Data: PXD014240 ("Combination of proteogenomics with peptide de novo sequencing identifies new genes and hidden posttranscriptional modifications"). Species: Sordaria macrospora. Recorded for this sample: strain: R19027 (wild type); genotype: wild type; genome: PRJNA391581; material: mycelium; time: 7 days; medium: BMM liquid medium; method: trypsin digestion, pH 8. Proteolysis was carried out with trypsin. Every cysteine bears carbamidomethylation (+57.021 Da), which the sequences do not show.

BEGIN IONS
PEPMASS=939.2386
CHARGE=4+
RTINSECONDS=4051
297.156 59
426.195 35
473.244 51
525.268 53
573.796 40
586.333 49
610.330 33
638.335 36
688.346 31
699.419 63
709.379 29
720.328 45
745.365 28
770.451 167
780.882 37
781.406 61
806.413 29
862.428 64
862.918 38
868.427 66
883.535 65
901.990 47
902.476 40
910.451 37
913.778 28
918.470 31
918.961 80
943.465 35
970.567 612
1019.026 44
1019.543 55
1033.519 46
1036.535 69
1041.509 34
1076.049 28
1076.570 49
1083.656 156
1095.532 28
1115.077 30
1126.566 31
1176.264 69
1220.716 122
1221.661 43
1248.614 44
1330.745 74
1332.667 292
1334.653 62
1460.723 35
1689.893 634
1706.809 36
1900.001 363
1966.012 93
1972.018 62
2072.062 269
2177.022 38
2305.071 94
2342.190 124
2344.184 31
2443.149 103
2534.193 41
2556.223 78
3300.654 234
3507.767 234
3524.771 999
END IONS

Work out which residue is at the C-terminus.
The residue is arginine (R).

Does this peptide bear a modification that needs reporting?
Negative.

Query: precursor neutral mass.
3752.925 Da, found by subtracting 1.00728 from the m/z and multiplying the difference by 4.

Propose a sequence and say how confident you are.
1) DLPQAEVQKHIDQTNAYLPEDQHISIALINSPR (prob. 99%)

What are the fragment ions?
1689.893: y15+
970.567: y9+
3300.654: y29+
3507.767: y31-H2O+
770.451: y7+
1083.656: y10+
1220.716: y11+
1966.012: y17+
1330.745: y12-H2O+
883.535: y8+
699.419: y6+
297.156: int(PQA)
525.268: b5+
473.244: y4+
586.333: y5+
901.990: y16++
720.328: int(PEDQHI)
1019.026: y18++
2534.193: b22+
573.796: b10++
426.195: int(PQAE)
1126.566: y20++
1076.049: y19++

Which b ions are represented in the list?
b5, b10 and b22.